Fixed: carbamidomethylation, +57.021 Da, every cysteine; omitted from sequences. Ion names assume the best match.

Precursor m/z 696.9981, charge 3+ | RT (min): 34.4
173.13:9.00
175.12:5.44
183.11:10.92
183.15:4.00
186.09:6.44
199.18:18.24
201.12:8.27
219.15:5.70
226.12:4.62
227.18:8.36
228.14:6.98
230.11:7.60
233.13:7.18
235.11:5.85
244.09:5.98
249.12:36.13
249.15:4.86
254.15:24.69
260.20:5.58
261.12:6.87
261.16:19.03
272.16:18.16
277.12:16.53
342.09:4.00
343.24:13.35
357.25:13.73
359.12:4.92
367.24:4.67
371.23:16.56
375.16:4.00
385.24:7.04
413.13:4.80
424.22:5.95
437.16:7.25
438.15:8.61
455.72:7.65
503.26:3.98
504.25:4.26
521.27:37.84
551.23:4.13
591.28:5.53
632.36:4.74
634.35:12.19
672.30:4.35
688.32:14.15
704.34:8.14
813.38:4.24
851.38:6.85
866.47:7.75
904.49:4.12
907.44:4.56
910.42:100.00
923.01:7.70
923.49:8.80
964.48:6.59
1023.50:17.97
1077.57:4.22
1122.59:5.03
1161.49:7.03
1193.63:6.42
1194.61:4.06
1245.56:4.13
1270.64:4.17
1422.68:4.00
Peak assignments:
261.16: y_2 +NK
424.22: y_3 +Y
521.27: y_4 +P
634.35: y_5 +L
1270.64: y_10
704.34: y_11^2 +H
277.12: b_2 +FE
503.26: y_4-H2O
504.25: y_4-NH3
249.12: a_2
Match: FEEYIHECFSILPYNK
Estimated confidence: 0.90
Modified residues: only the fixed ones
Calculated mass: 2087.9663 Da
Precursor error: +3.0 ppm
Backbone bonds with an ion: 7 of 15
Probable second peptide in the scan: VTAVIPCFPYAR, charge 2, m/z 697.37; its peaks: y_1 175.12, b_2 201.12, b_3 272.16, b_4 371.23, y_6 813.38, y_7 910.42

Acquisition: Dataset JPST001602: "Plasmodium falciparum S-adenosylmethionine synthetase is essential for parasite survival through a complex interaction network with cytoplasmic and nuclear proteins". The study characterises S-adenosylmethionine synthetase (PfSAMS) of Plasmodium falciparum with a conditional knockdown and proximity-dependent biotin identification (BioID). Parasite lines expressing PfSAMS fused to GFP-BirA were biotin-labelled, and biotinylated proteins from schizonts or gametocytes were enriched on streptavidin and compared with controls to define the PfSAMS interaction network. Digestion of the proteins employed trypsin. Precursors were fragmented using HCD.